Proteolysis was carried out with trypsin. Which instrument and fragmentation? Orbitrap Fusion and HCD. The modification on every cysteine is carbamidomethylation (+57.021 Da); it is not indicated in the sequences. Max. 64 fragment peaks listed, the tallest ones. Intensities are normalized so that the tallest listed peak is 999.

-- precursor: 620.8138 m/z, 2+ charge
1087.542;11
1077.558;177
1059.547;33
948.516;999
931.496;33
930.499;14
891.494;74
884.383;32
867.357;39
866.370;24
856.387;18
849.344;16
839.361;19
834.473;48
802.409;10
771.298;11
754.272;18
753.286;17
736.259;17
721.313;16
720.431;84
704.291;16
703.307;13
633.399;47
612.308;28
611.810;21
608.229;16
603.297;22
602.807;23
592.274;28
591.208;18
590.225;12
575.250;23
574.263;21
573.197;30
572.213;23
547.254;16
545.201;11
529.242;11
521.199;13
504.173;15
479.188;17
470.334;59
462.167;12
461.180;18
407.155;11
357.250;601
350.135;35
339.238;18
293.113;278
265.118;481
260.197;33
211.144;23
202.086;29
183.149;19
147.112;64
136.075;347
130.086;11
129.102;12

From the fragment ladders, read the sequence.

The 2+ precursor at m/z 620.8138 corresponds to a neutral mass of 1239.613 Da.

The y ladder begins at 19.018 (water plus a proton) and is read from the C-terminus:
y1 147.112: +128.094 = K
y2 260.197: +113.085 = L/I
y3 357.250: +97.053 = P
y4 470.334: +113.084 = L/I
y5 633.399: +163.065 = Y
y6 720.431: +87.032 = S
y7 834.473: +114.042 = N
y8 891.494: +57.021 = G
y9 948.516: +57.022 = G
y10 1077.558: +129.042 = E
MH+ exceeds the last y ion by 163.06, corresponding to Y

Reading from the N-terminal end, the b series starts at a proton (1.007):
b2 293.113: +292.106 = maybe E + Y; order not shown
b3 350.135: +57.022 = G
b4 407.155: +57.020 = G
b5 521.199: +114.044 = N
b6 608.229: +87.030 = S
b7 771.298: +163.069 = Y
b8 884.383: +113.085 = L/I
MH+ less water exceeds the last b ion by 338.23, corresponding to a stretch that the mass alone does not identify

The assignment is YEGGNSYIPLK, and calculation gives its mass as 1239.614 Da. Note that the steps do not separate L from I.

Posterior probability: 0.99
Annotated peaks:
129.102	y1-H2O
130.086	y1-NH3
136.075	Imm-Y
147.112	y1
183.149	internal IP-CO
211.144	internal IP
260.197	y2
265.118	a2
293.113	b2
339.238	y3-H2O
350.135	b3
357.250	y3
407.155	b4
470.334	y4
504.173	b5-NH3
521.199	b5
590.225	b6-H2O
591.208	b6-NH3
608.229	b6
611.810	p-H2O++
612.308	p-H2O++ 13C
633.399	y5
720.431	y6
753.286	b7-H2O
754.272	b7-NH3
771.298	b7
834.473	y7
856.387	a8
866.370	b8-H2O
867.357	b8-NH3
884.383	b8
891.494	y8
930.499	y9-H2O
931.496	y9-NH3
948.516	y9
1059.547	y10-H2O
1077.558	y10